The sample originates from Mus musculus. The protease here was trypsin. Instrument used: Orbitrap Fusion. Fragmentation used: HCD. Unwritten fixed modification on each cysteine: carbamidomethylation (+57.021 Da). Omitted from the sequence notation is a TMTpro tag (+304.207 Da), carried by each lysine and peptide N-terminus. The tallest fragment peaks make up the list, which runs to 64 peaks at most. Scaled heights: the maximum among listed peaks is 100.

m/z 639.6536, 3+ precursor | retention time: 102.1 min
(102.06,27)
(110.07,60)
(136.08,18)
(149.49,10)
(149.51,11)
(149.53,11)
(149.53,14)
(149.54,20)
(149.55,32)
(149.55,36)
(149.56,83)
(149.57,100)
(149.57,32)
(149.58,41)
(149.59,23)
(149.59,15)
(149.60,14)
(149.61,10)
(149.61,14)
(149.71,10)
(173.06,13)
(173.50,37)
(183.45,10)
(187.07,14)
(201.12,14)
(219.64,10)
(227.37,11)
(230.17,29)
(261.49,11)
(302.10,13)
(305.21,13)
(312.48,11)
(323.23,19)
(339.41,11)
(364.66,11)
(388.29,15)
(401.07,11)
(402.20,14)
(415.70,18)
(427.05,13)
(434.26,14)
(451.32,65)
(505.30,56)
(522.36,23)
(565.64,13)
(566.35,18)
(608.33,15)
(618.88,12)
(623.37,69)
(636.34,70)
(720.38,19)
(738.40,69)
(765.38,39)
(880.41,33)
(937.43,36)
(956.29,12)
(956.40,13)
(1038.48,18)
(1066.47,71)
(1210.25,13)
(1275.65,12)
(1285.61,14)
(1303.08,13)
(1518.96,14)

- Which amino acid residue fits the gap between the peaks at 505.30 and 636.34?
  Between the peaks lies a gap of 131.04, matching methionine (M), for which the residue mass is 131.04.

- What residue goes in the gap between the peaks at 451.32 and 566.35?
  Observed 115.03, residue mass 115.03, matched to asparagine (N) with deamidation.

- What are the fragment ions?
  451.32 y1 | 566.35 y2 | 623.37 y3 | 738.40 y4 | 434.26 b1 | 505.30 b2 | 636.34 b3 | 765.38 b4 | 880.41 b5 | 937.43 b6 | 1066.47 b7 | 1038.48 a7 | 302.10 internal EDG | 102.06 imm E | 305.21 tag ion

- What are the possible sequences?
  1) EAMEDGEIDGN[+0.9840]K, almost certain, 99%

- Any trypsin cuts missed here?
  Missed sites: 0.